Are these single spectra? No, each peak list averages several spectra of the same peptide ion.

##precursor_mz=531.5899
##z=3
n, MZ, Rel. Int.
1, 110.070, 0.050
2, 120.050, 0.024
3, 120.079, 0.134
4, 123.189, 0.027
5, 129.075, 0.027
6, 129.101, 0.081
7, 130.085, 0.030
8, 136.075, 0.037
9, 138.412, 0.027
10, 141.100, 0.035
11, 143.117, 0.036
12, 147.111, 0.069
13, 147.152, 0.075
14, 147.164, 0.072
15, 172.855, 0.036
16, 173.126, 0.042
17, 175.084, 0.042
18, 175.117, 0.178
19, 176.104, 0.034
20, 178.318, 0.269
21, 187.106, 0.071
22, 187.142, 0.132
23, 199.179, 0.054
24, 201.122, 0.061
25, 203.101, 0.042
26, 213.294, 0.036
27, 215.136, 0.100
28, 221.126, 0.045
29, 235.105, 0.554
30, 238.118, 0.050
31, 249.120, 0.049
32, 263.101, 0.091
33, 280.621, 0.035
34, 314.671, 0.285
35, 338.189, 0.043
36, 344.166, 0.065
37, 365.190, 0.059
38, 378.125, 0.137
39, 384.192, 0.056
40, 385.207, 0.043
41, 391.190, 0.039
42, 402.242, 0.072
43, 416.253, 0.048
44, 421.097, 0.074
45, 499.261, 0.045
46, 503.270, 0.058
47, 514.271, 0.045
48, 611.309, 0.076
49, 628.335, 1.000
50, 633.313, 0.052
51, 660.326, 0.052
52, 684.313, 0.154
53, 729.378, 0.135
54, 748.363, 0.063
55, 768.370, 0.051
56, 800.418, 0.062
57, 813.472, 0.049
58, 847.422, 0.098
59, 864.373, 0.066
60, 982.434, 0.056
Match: DFDVTTNATPEQVR
P(correct): 0.99
Other candidates: nothing close
PTMs: none
Formula: C67H105N19O26
Monoisotopic mass: 1591.7478 Da
Explained intensity: 51%
Cleavages seen: 7 of 13
From protein: Poly(A) polymerase I (pcnB, P0ABF1)
Residues: 80-93
Matched peaks: immonium F at 120.08, int. VT-CO at 173.13, y1 at 175.12, int. VT at 201.12, int. TT at 203.10, a2 at 235.11, b2 at 263.10, y5 2+ at 314.67, b3 at 378.13, y3 at 402.24, y5-NH3 at 611.31, y5 at 628.34, y6 at 729.38, y7 at 800.42

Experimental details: Organism(s): Escherichia coli. Ions fragmented via HCD.